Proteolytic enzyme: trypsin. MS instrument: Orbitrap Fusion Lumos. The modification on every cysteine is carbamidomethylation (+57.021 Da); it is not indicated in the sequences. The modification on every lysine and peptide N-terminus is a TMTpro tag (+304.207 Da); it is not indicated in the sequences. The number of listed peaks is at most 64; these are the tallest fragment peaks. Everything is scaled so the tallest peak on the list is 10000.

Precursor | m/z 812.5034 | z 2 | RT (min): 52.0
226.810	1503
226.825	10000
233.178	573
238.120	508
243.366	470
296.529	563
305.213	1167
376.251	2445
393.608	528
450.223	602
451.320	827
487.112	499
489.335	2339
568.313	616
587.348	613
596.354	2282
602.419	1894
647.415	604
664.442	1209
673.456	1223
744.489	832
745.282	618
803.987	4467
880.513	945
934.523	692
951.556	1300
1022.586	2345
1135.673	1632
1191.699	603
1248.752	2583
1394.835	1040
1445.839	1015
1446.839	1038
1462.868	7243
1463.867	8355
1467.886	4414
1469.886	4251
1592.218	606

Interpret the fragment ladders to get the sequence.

Precursor record: m/z 812.5034 | charge 2+ | neutral mass 1622.992 Da.

Series: y; read from: C-terminus; start: water plus a proton (19.018):
y1 451.320: +432.302 = K(+304.21)
y3 664.442: +213.122 = a gap that may be G + R, or N + V (this step gives no order)
y5 880.513: +216.071 = a gap that may be D + T, or E + S (this step gives no order)
y6 951.556: +71.043 = A
y7 1022.586: +71.030 = A
y8 1135.673: +113.087 = L/I
y9 1248.752: +113.079 = L/I
From the end of the y ladder to the whole peptide (MH+): 375.25 = A with the terminal +304.21

The b-ion series, read from the N-terminus, with a start of 1.007 (one proton):
b1 376.251: +375.244 = A with the terminal +304.21
b2 489.335: +113.084 = L/I
b3 602.419: +113.084 = L/I
b4 673.456: +71.037 = A
b5 744.489: +71.033 = A

The steps fix ALLAA<216.071><213.122>K, where a mass stands for residues that they leave open. L is written for L/I.

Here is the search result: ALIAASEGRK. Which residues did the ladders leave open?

Gap 216.071 -> SE (216.075)
Gap 213.122 -> GR (213.123)
Peptide mass: 1622.996 Da (calculated).

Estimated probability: 99%
Assigned peaks:
mz,ion
451.320,y1
664.442,y3
880.513,y5
951.556,y6
1022.586,y7
1135.673,y8
1248.752,y9
376.251,b1
489.335,b2
602.419,b3
673.456,b4
744.489,b5
587.348,b9²⁺
647.415,y3-NH3
934.523,y6-NH3
803.987,p-NH3²⁺
305.213,whole tag